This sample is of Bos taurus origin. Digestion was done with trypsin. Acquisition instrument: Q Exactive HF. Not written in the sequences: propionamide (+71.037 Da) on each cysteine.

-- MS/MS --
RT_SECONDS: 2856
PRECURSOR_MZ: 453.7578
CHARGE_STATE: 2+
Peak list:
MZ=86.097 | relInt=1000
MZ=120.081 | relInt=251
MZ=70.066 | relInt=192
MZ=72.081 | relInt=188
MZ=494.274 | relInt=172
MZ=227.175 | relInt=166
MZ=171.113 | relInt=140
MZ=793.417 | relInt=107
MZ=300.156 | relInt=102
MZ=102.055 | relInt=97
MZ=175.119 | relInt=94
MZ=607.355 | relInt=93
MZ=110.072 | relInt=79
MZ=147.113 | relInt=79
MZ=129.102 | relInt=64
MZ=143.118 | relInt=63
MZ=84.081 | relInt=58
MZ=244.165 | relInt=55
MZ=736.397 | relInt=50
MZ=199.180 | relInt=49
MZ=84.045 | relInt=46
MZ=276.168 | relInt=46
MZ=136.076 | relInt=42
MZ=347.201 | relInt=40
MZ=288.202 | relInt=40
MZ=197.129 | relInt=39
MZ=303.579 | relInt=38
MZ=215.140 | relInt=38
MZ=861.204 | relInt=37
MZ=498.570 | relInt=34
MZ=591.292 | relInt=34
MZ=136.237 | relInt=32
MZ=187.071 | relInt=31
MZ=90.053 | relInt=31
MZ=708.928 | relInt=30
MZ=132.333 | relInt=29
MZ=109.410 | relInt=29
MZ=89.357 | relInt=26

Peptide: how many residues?
Its length is 8 residues.

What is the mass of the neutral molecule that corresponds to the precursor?
M = (m/z − 1.00728) × 2 = 905.501 Da.

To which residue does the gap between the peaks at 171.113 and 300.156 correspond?
Here the gap is 129.043, a match for glutamate (E) with its residue mass of 129.043.

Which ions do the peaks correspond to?
175.119: y1 +R, 276.168: y2 +T, 347.201: y3 +A, 494.274: y4 +F, 607.355: y5 +I, 736.397: y6 +E, 793.417: y7 +G, 171.113: b2 +LG, 300.156: b3 +E, 143.118: a2, 187.071: GE internal, 84.045: imm E-H2O, 86.097: imm L/I, 102.055: imm E, 120.081: imm F

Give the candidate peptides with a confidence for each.
LGEIFATR
Match confidence: 99%

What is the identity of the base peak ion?
m/z 86.097 is imm L/I: the immonium ion of leucine or isoleucine.

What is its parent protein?
Protein tweety homolog (TTYH2, A7YWH0), residues 157 to 164.

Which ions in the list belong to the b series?
b2 and b3.